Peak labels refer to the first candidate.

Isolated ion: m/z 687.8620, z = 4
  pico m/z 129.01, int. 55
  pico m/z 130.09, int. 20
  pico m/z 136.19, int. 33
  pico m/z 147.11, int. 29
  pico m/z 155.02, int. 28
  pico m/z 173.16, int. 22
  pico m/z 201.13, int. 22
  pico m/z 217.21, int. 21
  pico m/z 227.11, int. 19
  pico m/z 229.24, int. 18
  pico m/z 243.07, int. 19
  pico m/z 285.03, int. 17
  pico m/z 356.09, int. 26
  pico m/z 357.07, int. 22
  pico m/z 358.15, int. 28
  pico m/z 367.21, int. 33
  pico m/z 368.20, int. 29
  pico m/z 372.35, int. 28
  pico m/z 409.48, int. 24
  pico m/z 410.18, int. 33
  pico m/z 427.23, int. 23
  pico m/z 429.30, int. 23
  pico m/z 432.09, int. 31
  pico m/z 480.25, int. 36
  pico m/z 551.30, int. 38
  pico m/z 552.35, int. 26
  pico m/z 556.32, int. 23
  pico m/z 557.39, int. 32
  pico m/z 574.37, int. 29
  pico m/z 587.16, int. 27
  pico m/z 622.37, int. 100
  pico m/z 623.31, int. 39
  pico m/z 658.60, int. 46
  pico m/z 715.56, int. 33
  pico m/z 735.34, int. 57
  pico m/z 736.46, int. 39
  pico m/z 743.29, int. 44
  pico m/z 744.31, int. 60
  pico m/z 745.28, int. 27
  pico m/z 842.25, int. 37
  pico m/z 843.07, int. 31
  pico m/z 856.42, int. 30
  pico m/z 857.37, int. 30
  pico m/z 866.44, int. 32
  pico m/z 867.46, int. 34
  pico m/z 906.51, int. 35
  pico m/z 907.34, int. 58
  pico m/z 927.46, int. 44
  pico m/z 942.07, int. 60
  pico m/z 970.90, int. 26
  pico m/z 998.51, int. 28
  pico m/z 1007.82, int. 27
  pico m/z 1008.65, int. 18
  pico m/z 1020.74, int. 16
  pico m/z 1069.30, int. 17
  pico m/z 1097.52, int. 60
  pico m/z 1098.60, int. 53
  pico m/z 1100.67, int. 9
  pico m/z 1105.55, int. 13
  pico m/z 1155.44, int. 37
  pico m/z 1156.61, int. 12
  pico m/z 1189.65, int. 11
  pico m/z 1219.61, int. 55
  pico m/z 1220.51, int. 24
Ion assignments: y1 +K (147.11), y3 +GY (367.21), y4 +L (480.25), y5 +A (551.30), y6 +A (622.37), y7 +L (735.34), y8 +M (866.44), b2 +LS (201.13), b6 (743.29), b6²⁺ (372.35), b7 +L (856.42), b8 +A (927.46), b9 +A (998.51), b10 +V (1097.52), b15²⁺ (842.25), b16²⁺ +E (906.51), b17²⁺ +A (942.07), b18²⁺ +M (1007.82), y1-H2O (129.01), a2 (173.16), imm Y (136.19), y6 M+1 (623.31), b10 M+1 (1098.60)
Shortlist:
* LSREQELAAVKQAEEEAMLAALGYK | 0.99
Calculated mass: 2747.4164 Da | Precursor error: +0.9 ppm | Bonds covered: 15 of 24 | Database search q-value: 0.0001 | Measured neutral mass: 2747.419 Da | Residues whose order the peaks leave open: L1-S2, R3-E6, K11-E15, G23-Y24

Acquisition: Sample: Xenopus laevis. The sample: material: egg extract; extract: biotinylated H3.3 N-terminal tail peptide pull-down, streptavidin beads. Protein cleavage by trypsin. Instrument: Orbitrap Fusion, HCD. Fragment m/z values are accurate only to about 0.5.